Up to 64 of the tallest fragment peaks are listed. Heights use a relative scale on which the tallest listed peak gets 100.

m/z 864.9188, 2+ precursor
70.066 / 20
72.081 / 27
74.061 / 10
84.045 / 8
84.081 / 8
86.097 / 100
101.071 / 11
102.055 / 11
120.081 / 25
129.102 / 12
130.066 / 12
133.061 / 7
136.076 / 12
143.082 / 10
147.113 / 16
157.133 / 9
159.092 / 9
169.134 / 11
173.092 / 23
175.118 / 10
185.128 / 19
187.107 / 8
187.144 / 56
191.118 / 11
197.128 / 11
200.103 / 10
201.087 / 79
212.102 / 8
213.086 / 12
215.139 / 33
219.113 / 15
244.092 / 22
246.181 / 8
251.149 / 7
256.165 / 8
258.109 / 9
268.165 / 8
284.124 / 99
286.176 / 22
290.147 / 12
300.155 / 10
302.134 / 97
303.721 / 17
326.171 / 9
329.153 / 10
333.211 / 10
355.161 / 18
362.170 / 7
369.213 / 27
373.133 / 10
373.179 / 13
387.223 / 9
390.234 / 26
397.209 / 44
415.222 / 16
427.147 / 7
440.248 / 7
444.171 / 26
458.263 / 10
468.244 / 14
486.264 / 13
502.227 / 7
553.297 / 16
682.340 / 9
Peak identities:
mz,ion
147.113,y1
246.181,y2
333.211,y3
390.234,y4
553.297,y5
682.340,y6
201.087,b2
302.134,b3
415.222,b4
129.102,y1-H2O
284.124,b3-H2O
397.209,b4-H2O
468.244,b5-H2O
173.092,a2
387.223,a4
157.133,internal IA-CO
185.128,internal IA
187.107,internal SV
187.144,internal TI-CO
191.118,internal AF-CO
197.128,internal TI-H2O
215.139,internal TI
219.113,internal AF
268.165,internal TIA-H2O
286.176,internal TIA
290.147,internal AFA
300.155,internal ADL
72.081,imm. V
74.061,imm. T
84.045,imm. E-H2O
84.081,imm. K-NH3
86.097,imm. L/I
102.055,imm. E
120.081,imm. F
136.076,imm. Y
Candidate peptides: {"AETIAFADLDEYGSVK": "very high"}
PTMs: none; Mass error: -1.4 ppm; Share of listed intensity explained: 72%; Bond coverage: 9 of 15; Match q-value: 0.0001; Source protein: Ribosome-binding ATPase YchF (ychF, A0A3F3H1Q0); Protein positions: 322-337; Measured neutral mass: 1727.823 Da

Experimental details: This sample is of Fructobacillus tropaeoli origin. Sample details: strain: CRL 2034; material: cell-free extract; medium: MRSf; time: 24 h growth; extract: size-exclusion chromatography selenium peak fraction, trypsin digest. Proteolysis: trypsin. The fragmentation method was HCD, and the measurements were made on Q Exactive HF.